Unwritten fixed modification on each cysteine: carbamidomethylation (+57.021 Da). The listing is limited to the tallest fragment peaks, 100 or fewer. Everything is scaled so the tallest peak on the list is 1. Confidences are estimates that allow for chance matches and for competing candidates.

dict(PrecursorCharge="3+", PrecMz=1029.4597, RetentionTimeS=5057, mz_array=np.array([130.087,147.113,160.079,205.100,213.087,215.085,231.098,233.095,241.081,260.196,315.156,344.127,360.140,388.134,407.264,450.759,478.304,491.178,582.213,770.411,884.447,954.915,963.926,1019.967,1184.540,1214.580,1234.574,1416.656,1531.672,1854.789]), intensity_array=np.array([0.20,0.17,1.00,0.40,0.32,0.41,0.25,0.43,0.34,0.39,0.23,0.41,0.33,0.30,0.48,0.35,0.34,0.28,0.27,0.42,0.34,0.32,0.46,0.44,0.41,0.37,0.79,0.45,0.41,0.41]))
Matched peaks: 147.113 y1; 260.196 y2; 407.264 y3; 478.304 y4; 770.411 y6; 884.447 y7; 1214.580 y10; 1416.656 y12; 1531.672 y13; 1854.789 y16; 1019.967 y18 2+; 1184.540 y21 2+; 233.095 b2; 491.178 b4; 130.087 y1-NH3; 954.915 y17-NH3 2+; 215.085 b2-H2O; 344.127 b3-H2O; 205.100 a2; 213.087 int(TE-H2O); 231.098 int(TE); 360.140 int(TEE); 388.134 int(EEE)
Best hit: MTEEEVETVLAGHEDSN[+0.9840]GCINYEAFLK [98%]
Molecular formula: C131H200N32O50S2
Theoretical neutral mass: 3085.3532 Da
Precursor mass error: +1.3 ppm
Explained intensity: 71%
Backbone bonds with an ion: 14 of 26
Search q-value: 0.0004
Precursor neutral mass: 3085.357 Da
Residues whose order the peaks leave open: M1-T2, E5-V6, E7-V9, L10-A11, G12-E14, S16-N17, G18-I20, Y22-E23

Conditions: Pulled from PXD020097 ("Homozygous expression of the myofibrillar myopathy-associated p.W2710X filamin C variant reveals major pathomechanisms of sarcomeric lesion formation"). Organism(s): Mus musculus. Conditions of this sample: material: soleus muscle fiber sarcoplasm, laser-microdissected; extract: tryptic digest. Digest: trypsin. Acquired on Q Exactive.